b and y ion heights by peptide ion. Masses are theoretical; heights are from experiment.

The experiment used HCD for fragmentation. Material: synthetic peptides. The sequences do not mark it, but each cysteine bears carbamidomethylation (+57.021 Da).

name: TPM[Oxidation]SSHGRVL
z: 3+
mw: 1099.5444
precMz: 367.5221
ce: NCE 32
mz: [132.102, 199.108, 231.170, 291.180, 334.696, 378.212, 387.271, 444.293, 451.729, 500.256, 581.352, 668.384, 755.416, 902.451]
I: [4, 6, 3, 43, 26, 40, 5, 100, 31, 21, 38, 29, 73, 8]
assignment: ["y1", "b2", "y2", "y5 2+", "y6 2+", "y7 2+", "y3", "y4", "y8 2+", "y9 2+", "y5", "y6", "y7", "y8"]

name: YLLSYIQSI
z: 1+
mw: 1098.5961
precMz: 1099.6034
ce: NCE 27
mz: [132.102, 219.134, 277.155, 347.193, 390.239, 460.277, 477.271, 623.340, 640.334, 710.372, 753.418, 823.456, 881.477, 968.509]
I: [5, 3, 69, 34, 38, 15, 66, 9, 100, 8, 50, 6, 24, 12]
assignment: ["y1", "y2", "b2", "y3", "b3", "y4", "b4", "y5", "b5", "y6", "b6", "y7", "b7", "b8"]

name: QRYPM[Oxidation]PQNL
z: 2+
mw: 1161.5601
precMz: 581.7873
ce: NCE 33
mz: [132.102, 246.145, 285.167, 346.663, 395.189, 448.230, 459.219, 471.256, 545.283, 692.318, 917.430, 1031.473]
I: [4, 14, 13, 18, 8, 17, 6, 25, 3, 100, 16, 4]
assignment: ["y1", "y2", "b2", "b5 2+", "b6 2+", "b3", "b7 2+", "y4", "b4", "b5", "b7", "b8"]

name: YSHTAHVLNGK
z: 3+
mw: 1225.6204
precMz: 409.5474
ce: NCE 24
mz: [251.103, 318.177, 334.198, 349.156, 420.240, 431.261, 488.770, 530.330, 532.286, 667.389, 697.305, 738.426, 839.473]
I: [18, 12, 14, 40, 22, 41, 68, 21, 100, 13, 17, 11, 11]
assignment: ["b2", "y3", "y6 2+", "b6 2+", "y8 2+", "y4", "y9 2+", "y5", "y10 2+", "y6", "b6", "y7", "y8"]

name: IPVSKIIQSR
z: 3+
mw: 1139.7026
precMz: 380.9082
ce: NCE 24
mz: [175.119, 195.608, 211.144, 252.150, 262.151, 263.173, 308.692, 310.213, 319.715, 372.740, 390.210, 397.245, 416.256, 465.790, 503.294, 514.317, 525.340, 616.378, 638.424, 744.473, 831.505, 930.573]
I: [1, 1, 3, 2, 3, 1, 1, 1, 2, 5, 11, 1, 31, 35, 19, 100, 4, 18, 1, 5, 19, 2]
assignment: ["y1", "y3 2+", "b2", "y4 2+", "y2", "b5 2+", "y5 2+", "b3", "b6 2+", "y6 2+", "y3", "b4", "y7 2+", "y8 2+", "y4", "y9 2+", "b5", "y5", "b6", "y6", "y7", "y8"]